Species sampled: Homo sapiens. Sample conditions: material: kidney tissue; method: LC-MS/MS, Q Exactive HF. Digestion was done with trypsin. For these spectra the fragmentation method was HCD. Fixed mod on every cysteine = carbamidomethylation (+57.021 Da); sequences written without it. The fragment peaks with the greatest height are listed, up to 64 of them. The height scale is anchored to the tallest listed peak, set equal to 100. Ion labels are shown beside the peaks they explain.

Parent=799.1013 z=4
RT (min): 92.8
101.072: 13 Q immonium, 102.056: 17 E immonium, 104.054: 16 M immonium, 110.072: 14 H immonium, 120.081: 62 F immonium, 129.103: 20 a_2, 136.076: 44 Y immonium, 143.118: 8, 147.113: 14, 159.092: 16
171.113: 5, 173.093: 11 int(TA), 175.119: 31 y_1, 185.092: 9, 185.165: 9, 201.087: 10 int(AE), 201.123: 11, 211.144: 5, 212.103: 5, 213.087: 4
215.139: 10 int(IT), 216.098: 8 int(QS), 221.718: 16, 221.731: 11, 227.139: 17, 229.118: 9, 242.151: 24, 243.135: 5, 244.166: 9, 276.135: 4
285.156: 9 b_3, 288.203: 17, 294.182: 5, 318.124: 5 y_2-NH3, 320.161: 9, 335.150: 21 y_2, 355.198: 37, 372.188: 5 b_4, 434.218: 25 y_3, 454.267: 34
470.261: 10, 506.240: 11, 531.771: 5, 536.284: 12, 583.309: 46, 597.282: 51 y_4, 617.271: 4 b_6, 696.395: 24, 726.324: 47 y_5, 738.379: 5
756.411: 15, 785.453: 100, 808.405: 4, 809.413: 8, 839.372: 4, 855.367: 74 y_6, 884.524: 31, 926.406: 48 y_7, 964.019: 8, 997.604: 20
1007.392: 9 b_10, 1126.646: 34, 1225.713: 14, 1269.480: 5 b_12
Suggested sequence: VGQSMNMGSDFDVFAHITNNTAEEYVCR picked at isotope +1 (good)
PTMs: only the fixed ones | Formula: C134H202N38O47S3 | Theoretical neutral mass: 3191.3747 Da | Explained intensity: 47% | Backbone bonds with an ion: 12 of 27 | Protein: Protein-glutamine gamma-glutamyltransferase 2 (TGM2, P21980) | Protein positions: 479-506 | Precursor neutral mass: 3192.376 Da (M+1 peak)